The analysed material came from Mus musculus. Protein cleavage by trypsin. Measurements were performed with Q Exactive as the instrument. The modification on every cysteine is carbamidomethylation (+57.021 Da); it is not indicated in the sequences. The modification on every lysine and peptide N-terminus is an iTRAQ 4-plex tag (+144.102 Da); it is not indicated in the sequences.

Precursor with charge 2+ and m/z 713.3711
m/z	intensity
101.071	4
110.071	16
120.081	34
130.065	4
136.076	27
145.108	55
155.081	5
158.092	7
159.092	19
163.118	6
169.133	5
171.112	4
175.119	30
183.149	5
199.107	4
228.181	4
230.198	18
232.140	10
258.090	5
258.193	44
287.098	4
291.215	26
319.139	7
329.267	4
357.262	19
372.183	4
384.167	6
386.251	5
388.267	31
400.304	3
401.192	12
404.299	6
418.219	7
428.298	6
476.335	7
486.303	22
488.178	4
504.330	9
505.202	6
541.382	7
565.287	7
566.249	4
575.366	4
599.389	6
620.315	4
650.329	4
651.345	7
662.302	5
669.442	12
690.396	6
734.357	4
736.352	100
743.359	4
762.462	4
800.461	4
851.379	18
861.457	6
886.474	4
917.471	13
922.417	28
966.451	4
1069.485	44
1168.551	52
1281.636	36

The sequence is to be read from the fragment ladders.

The 2+ precursor at m/z 713.3711 corresponds to a neutral mass of 1424.728 Da.

y ladder from the C-terminus, baseline water + proton = 19.018:
y1 175.119: +156.101 = R
y2 232.140: +57.021 = G
y3 418.219: +186.079 = W
y4 565.287: +147.068 = F
y6 736.352: +171.065 = maybe G + N; order not shown
y7 851.379: +115.027 = D
y8 922.417: +71.038 = A
y9 1069.485: +147.068 = F
y10 1168.551: +99.066 = V
From the final y ion to the whole peptide (MH+): 257.18 = L/I with the terminal +144.10

Starting from a proton (1.007), the b series reads from the N-terminus:
b1 258.193: +257.186 = L/I with the terminal +144.10
b2 357.262: +99.069 = V
b3 504.330: +147.068 = F
b4 575.366: +71.036 = A
b5 690.396: +115.030 = D
b7 861.457: +171.061 = maybe G + N; order not shown

These singly charged ions give only part of the sequence: LVFAD[171.061 Da]FWGR. Leu and Ile weigh the same, so both are written L.

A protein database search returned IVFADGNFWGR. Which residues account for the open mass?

171.061 Da is GN, whose residues add up to 171.064.
Total: 1424.732 Da calculated, 1424.728 Da from the precursor.

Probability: 99%
Fragment annotation: 120.081 [immonium F], 145.108 [cleaved tag], 158.092 [y1-NH3], 159.092 [immonium W], 175.119 [y1], 230.198 [a1], 232.140 [y2], 258.193 [b1], 287.098 [internal-DGN], 319.139 [internal-GNF], 329.267 [a2], 357.262 [b2], 401.192 [y3-NH3], 418.219 [y3], 476.335 [a3], 504.330 [b3], 565.287 [y4], 575.366 [b4], 662.302 [y5-NH3], 690.396 [b5], 736.352 [y6], 851.379 [y7], 861.457 [b7], 922.417 [y8], 1069.485 [y9], 1168.551 [y10]